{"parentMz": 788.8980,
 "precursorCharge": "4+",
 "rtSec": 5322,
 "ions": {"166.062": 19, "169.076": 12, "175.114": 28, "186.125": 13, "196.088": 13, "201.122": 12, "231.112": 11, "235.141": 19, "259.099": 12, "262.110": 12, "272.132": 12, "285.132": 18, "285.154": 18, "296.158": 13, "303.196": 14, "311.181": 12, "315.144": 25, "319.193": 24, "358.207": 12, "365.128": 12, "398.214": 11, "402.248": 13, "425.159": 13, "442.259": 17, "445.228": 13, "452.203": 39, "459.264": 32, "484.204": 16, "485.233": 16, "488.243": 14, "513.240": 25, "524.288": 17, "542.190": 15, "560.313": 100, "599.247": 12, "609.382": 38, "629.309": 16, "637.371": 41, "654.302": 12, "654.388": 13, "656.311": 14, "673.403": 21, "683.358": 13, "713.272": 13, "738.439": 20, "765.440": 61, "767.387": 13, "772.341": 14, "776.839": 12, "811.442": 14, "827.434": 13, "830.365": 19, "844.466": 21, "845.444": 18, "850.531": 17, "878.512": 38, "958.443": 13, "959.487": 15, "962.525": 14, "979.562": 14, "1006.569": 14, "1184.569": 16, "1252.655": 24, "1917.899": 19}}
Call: VGRPNLQLQMDIFHWQVMDGNLTGNIR
P(correct): 99%
Molecular formula: C138H218N42O39S2
Calculated mass: 3151.5808 Da
Mass error: -5.7 ppm
Backbone bonds with an ion: 13 of 26
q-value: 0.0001
Protein match: Putative hydroxypyruvate isomerase (Hyi, F1LZJ4)
Organism: Rattus norvegicus
What each peak is: int GNL (285.154), int GRP (311.181), b6++ (319.193), y3 (402.248), int HWQ (452.203), y4 (459.264), b5 (524.288), y5 (560.313), a6 (609.382), b6 (637.371), y6 (673.403), b12++ (683.358), b7 (765.440), y8-NH3 (827.434), y8 (844.466), b8 (878.512), y9 (959.487), b9 (1006.569), b11 (1252.655)

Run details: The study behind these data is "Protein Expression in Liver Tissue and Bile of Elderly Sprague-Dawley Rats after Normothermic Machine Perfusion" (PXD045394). Species: Rattus norvegicus. Sample details: strain: Sprague-Dawley; material: liver tissue. Proteins were digested with trypsin. Measured on impact II.